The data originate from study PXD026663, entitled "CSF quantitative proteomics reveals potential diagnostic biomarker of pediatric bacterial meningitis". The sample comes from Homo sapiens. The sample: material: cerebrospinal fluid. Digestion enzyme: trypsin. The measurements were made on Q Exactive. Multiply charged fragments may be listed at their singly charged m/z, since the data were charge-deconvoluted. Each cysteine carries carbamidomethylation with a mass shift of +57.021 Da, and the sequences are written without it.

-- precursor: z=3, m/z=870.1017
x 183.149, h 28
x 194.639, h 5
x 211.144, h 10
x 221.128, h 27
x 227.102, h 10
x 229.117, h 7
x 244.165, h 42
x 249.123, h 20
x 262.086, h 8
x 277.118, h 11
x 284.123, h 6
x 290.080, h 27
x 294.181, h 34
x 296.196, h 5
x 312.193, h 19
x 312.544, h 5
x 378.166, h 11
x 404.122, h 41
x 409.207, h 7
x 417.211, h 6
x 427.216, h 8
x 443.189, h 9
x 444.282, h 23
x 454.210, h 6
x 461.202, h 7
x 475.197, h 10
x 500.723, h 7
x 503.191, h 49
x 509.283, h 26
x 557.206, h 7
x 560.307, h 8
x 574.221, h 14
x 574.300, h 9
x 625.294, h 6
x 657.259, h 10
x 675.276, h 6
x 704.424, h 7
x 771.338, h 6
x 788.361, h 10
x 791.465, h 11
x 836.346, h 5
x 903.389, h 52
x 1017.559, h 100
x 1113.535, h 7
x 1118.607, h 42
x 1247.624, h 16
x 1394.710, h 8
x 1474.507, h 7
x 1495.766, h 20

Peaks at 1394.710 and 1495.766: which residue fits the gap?
A difference of 101.056 is observed; it matches threonine (T), residue mass 101.048.

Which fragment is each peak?
1017.559,y9
903.389,b8
503.191,b4
244.165,y2
1118.607,y10
404.122,b3
294.181,PIT-H2O internal
183.149,PI-CO internal
221.128,TF-CO internal
290.080,b2
509.283,y9(2+)
444.282,y4
249.123,TF internal
1495.766,y13
312.193,PIT internal
791.465,y7
277.118,FE internal
378.166,TFE internal
211.144,PI internal
475.197,a4
227.102,PE internal
788.361,b7
657.259,b6-H2O
427.216,TLDP internal
262.086,a2
1394.710,y12
229.117,LD internal
557.206,b5-NH3
461.202,PESF internal
675.276,b6
771.338,b7-NH3

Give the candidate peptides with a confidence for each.
CENVATLDPITFETPESFISLPK
Assignment confidence: confident, 99%

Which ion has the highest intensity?
The identity of the m/z 1017.559 peak is y9: the last 9 residues (PESFISLPK), charge 1+.